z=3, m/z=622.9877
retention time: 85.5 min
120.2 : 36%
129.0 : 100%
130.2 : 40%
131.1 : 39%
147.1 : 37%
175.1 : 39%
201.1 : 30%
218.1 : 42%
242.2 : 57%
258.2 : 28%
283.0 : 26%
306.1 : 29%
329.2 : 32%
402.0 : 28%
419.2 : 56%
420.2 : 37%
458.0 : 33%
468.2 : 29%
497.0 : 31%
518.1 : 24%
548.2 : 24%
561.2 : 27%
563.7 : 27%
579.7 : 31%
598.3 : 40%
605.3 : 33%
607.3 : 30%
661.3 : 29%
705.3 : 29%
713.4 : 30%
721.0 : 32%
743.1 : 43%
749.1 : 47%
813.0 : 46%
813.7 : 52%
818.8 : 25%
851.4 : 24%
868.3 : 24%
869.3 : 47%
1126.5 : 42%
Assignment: LQEAADLFKEVFEEAK
Est. probability: 0.90
PTMs: none
Chemical formula: C85H131N19O28
Backbone bonds with an ion: 7 of 15
Source protein: Nuclear pore complex protein Nup153 (ranbp2.L, A0A8J1MB46)
Protein positions: 2289-2304
Protein's organism: Xenopus laevis
Observed mass: 1865.941 Da
Residues the ladder does not order: L1-Q2, A5-L7, F8-K9, E10-E14
Peak identities: y1 147.1; y2 218.1; y7 851.4; y9 1126.5; y9++ 563.7; y12++ 713.4; y13++ 749.1; y14++ 813.7; b2 242.2; y1-H2O 129.0; y6-NH3 705.3; imm(F) 120.2

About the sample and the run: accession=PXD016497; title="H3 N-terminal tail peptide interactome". The sample derives from Xenopus laevis. Recorded for this sample: material: egg extract; extract: biotinylated H3.3 N-terminal tail peptide pull-down, streptavidin beads. The proteins were cleaved with trypsin. MS/MS on Orbitrap Fusion, fragmentation by HCD. The fragment scans are low resolution (about ±0.5 m/z).